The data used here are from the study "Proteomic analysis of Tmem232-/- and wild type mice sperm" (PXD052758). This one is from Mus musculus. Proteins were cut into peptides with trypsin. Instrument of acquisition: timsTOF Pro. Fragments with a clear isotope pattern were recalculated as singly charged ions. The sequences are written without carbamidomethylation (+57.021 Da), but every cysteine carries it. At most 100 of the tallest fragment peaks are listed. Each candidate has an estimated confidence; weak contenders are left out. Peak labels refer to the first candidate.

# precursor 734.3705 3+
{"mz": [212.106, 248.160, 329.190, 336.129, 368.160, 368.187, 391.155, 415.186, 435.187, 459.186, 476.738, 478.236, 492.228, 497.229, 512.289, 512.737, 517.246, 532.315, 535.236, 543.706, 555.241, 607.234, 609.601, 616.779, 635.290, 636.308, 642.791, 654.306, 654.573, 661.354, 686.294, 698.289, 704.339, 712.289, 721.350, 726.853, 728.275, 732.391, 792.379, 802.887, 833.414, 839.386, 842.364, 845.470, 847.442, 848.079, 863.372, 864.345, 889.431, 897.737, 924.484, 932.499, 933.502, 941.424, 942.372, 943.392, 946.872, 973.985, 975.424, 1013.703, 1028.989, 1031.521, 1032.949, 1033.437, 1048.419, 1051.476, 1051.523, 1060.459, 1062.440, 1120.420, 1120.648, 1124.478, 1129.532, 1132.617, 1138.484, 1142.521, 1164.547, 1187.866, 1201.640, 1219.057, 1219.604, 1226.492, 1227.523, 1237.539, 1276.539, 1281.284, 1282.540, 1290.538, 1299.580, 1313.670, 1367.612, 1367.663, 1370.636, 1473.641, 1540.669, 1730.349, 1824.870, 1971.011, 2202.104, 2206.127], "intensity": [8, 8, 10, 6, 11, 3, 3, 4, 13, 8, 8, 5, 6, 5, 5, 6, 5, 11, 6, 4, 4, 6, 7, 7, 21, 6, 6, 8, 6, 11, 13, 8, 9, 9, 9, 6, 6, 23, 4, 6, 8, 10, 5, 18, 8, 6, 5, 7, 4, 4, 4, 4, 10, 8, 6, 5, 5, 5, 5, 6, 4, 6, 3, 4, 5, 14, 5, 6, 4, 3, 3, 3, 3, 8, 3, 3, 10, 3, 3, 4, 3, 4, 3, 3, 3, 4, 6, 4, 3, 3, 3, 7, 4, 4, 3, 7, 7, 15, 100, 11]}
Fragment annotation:
* 248.160 = y2
* 532.315 = y5
* 661.354 = y6
* 732.391 = y7
* 845.470 = y8
* 932.499 = y9
* 1132.617 = y11
* 1971.011 = y18
* 435.187 = b7++
* 535.236 = b9++
* 635.290 = b11++
* 1201.640 = y12-H2O
* 1824.870 = y17-H2O
* 1051.476 = b9-H2O
* 1164.547 = b10-H2O
* 726.853 = b13-NH3++
Candidate sequences:
1) TEKEEDHISISSLAEGNITK, highly likely
Elemental formula: C92H153N25O37 | Precursor error: +1.7 ppm | Cleavages seen: 9 of 19 | Protein: X-ray repair cross-complementing protein 5 (Xrcc5, P27641) | Location: 570-589 | Species: Mus musculus